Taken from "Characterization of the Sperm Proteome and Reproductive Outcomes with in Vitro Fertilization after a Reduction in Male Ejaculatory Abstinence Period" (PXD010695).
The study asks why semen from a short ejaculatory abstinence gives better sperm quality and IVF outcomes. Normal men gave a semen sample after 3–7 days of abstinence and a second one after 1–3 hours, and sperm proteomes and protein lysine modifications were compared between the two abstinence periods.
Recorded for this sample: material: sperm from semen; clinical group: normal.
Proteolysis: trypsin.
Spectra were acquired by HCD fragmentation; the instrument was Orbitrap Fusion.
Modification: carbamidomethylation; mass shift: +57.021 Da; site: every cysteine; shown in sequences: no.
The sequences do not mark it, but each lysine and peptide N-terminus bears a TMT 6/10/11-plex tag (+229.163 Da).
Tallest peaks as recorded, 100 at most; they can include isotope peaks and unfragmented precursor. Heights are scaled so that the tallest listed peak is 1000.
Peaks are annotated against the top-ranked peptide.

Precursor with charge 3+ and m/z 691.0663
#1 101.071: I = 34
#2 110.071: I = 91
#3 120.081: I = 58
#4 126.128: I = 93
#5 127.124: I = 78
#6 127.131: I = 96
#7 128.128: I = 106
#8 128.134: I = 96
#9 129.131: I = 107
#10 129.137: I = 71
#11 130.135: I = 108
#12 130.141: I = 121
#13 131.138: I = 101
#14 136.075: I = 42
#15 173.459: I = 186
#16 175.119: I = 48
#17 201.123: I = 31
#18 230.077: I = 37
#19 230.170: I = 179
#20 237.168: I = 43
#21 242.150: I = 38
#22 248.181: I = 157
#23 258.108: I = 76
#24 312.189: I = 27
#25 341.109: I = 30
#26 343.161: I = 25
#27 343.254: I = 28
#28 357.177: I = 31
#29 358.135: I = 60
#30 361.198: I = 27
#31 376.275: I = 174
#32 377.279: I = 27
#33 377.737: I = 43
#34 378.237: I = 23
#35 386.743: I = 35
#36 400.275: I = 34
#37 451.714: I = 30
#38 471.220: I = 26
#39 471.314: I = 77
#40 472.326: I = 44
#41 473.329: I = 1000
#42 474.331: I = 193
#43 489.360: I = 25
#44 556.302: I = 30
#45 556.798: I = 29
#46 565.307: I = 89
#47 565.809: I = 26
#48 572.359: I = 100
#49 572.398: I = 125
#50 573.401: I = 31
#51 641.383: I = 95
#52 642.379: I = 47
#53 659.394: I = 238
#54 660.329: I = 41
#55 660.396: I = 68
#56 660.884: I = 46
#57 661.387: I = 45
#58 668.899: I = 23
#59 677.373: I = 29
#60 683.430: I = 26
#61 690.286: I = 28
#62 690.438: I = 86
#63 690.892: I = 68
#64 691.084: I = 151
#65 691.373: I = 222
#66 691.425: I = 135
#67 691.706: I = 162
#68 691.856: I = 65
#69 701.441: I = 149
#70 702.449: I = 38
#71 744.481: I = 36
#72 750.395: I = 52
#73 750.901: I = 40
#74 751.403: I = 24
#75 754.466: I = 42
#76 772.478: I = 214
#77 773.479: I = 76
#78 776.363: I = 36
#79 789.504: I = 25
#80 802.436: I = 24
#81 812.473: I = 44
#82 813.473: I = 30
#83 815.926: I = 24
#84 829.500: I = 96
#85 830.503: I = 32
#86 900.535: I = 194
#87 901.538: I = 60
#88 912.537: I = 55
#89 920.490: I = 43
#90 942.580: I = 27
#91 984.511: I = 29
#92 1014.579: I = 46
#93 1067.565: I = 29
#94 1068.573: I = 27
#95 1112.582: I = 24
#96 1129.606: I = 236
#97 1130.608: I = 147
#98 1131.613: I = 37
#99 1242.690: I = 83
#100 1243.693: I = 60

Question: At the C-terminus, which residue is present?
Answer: It is lysine (K).

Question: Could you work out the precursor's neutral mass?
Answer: Subtract 1.00728 from the m/z and multiply the result by 3: 2070.177 Da.

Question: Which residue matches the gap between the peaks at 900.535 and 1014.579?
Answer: Here the gap is 114.044, a match for asparagine (N) with its residue mass of 114.043.

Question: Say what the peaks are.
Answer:
m/z 101.07: Q immonium
m/z 126.13: reporter
m/z 127.12: reporter
m/z 127.13: reporter
m/z 128.13: reporter
m/z 128.13: reporter
m/z 129.13: reporter
m/z 129.14: reporter
m/z 130.14: reporter
m/z 130.14: reporter
m/z 131.14: reporter
m/z 201.12: SL internal
m/z 230.08: ND internal
m/z 230.17: tag ion
m/z 237.17: y2 2+
m/z 242.15: LQ internal
m/z 258.11: QE internal
m/z 343.16: NDL internal
m/z 357.18: DLQ internal
m/z 358.14: QND internal
m/z 376.28: y1
m/z 377.28: y1 isotope
m/z 400.28: b2
m/z 471.22: LQND internal
m/z 471.31: b3
m/z 473.33: y2
m/z 474.33: y2 isotope
m/z 572.36: b4
m/z 572.40: y3
m/z 573.40: y3 isotope
m/z 641.38: b5-H2O
m/z 659.39: b5
m/z 660.40: b5 isotope
m/z 683.43: y4-H2O
m/z 701.44: y4
m/z 702.45: y4 isotope
m/z 744.48: a6
m/z 754.47: b6-H2O
m/z 772.48: b6
m/z 773.48: b6 isotope
m/z 812.47: y5-NH3
m/z 813.47: y5-NH3 isotope
m/z 829.50: y5
m/z 830.50: y5 isotope
m/z 900.54: b7
m/z 901.54: b7 isotope
m/z 942.58: y6
m/z 1014.58: b8
m/z 1112.58: b9-NH3
m/z 1129.61: b9
m/z 1130.61: b9 isotope
m/z 1131.61: b9 2nd isotope
m/z 1242.69: b10
m/z 1243.69: b10 isotope

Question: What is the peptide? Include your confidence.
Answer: GLATSLQNDLQEVPK
Estimated probability: 99%

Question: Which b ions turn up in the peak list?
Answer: b2, b3, b4, b5, b6, b7, b8, b9 and b10.

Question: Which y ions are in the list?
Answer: y1, y2, y3, y4, y5 and y6.

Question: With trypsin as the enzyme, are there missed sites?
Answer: Missed sites: 0.

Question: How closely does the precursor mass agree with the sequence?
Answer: Taking 691.0648 as the calculated m/z, the error equals +2.1 ppm.